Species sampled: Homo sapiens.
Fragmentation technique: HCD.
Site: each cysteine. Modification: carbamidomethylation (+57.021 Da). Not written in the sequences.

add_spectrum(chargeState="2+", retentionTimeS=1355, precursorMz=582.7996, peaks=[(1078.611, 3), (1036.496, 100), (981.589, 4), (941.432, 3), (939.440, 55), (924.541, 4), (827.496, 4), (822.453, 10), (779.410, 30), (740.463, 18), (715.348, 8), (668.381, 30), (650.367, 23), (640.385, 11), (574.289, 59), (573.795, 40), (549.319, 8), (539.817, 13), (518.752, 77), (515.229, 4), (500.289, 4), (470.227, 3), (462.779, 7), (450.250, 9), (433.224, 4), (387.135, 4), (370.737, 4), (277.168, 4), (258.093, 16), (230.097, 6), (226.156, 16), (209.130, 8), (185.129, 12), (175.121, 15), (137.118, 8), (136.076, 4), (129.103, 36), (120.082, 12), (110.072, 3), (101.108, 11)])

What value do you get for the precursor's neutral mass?
1163.585 Da [(m/z − 1.00728) × 2].

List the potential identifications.
KPCETVFQR (0.99)

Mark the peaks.
y1 at 175.121 | y3 at 450.250 | y4 at 549.319 | y5 at 650.367 | y6 at 779.410 | y7 at 939.440 | y7++ at 470.227 | y8 at 1036.496 | y8++ at 518.752 | b2 at 226.156 | b4 at 515.229 | b6 at 715.348 | y3-NH3 at 433.224 | b2-NH3 at 209.130 | a1 at 101.108 | prec-H2O++ at 573.795 | prec-NH3++ at 574.289 | internal-PC-CO at 230.097 | internal-PC at 258.093 | internal-PCE at 387.135 | F immonium at 120.082

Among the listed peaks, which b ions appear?
b2, b4 and b6.

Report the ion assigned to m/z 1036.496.
Ion: y8. m/z: 1036.496. Corresponds to the last 8 residues (PCETVFQR), charge 1+.

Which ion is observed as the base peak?
m/z 1036.496 is identified as y8, representing the last 8 residues (PCETVFQR), charge 1+.

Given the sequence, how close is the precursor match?
Taking 582.7951 as the calculated m/z, the error equals +7.7 ppm.